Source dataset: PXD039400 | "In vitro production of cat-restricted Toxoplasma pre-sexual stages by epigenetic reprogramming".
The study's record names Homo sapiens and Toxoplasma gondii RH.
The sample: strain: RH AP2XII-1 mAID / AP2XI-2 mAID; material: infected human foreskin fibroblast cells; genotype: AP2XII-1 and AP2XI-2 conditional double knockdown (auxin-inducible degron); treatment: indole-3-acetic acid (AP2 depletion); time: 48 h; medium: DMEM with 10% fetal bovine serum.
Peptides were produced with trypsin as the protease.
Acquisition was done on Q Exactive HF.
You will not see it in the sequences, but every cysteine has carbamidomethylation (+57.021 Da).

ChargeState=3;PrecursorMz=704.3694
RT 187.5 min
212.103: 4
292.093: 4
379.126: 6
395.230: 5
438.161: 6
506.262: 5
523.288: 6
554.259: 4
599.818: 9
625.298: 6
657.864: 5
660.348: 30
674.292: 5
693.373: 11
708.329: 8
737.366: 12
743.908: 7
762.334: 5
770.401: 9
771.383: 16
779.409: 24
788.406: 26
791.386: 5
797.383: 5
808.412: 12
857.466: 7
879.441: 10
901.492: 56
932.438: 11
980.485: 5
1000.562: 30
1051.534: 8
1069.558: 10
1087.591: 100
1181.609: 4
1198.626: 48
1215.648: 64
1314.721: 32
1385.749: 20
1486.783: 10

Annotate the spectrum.
212.103 -> b2, 395.230 -> y3, 438.161 -> b5-17, 506.262 -> y4-17, 523.288 -> y4, 554.259 -> b6, 599.818 -> y10-17^2, 625.298 -> b7, 657.864 -> y11^2, 660.348 -> y5, 693.373 -> y12^2, 708.329 -> b8-18, 743.908 -> y13^2, 770.401 -> y6-18, 771.383 -> y6-17, 788.406 -> y6, 797.383 -> b9, 857.466 -> y16^2, 901.492 -> y7, 1000.562 -> y8, 1087.591 -> y9, 1198.626 -> y10-17, 1215.648 -> y10, 1314.721 -> y11, 1385.749 -> y12

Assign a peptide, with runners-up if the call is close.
{"NPDAGVATAVQSVIQHQTFK": "99%"}